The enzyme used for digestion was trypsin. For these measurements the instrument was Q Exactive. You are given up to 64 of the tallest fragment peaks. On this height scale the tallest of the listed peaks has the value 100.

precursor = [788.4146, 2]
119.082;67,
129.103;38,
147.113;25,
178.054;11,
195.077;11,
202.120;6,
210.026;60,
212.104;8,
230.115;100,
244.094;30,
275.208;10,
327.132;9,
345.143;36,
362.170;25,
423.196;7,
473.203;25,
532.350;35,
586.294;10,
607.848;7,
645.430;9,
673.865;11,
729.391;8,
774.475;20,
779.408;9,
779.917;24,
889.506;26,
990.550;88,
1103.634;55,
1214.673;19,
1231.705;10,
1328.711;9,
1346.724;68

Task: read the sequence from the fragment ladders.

At charge 2+, a precursor m/z of 788.4146 gives a neutral mass of 1574.815 Da.

The y ions, taken from the C-terminus, build up from water plus a proton (19.018):
y1 147.113: +128.095 = K
y2 275.208: +128.095 = K
y(n) 532.350: +257.142 = perhaps E + K, or R + T (order unknown)
y(n) 645.430: +113.080 = L/I
y(n) 774.475: +129.045 = E
y(n) 889.506: +115.031 = D
y(n) 990.550: +101.044 = T
y(n) 1103.634: +113.084 = L/I
y(n) 1231.705: +128.071 = Q
y(n) 1346.724: +115.019 = D
Mass difference, last y ion to MH+: 229.10 = perhaps Q + T (order unknown)

b ions in order from the N-terminus, measured from a proton (1.007):
b2 230.115: +229.108 = perhaps Q + T (order unknown)
b3 345.143: +115.028 = D
b4 473.203: +128.060 = Q
b5 586.294: +113.091 = L/I

These singly charged ions give only part of the sequence: [gap 229.108]DQLTDEL[gap 257.142]KK. L stands for leucine or isoleucine, which have the same mass.

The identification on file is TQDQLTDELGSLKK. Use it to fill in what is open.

229.108: TQ, 229.106 by calculation
257.142: GSL, 257.138 by calculation
Total: 1574.815 Da calculated, 1574.815 Da from the precursor.

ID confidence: confident, 99%
Fragment ions: y1-H2O 129.103 | y1 147.113 | a2 202.120 | b2-H2O 212.104 | b2 230.115 | int QD 244.094 | y2 275.208 | b3-H2O 327.132 | b3 345.143 | b4 473.203 | y5 532.350 | b5 586.294 | y6 645.430 | y12²⁺ 673.865 | y13-NH3²⁺ 729.391 | y7 774.475 | prec-H2O²⁺ 779.408 | prec-NH3²⁺ 779.917 | y8 889.506 | y9 990.550 | y10 1103.634 | y11-NH3 1214.673 | y11 1231.705 | y12-H2O 1328.711 | y12 1346.724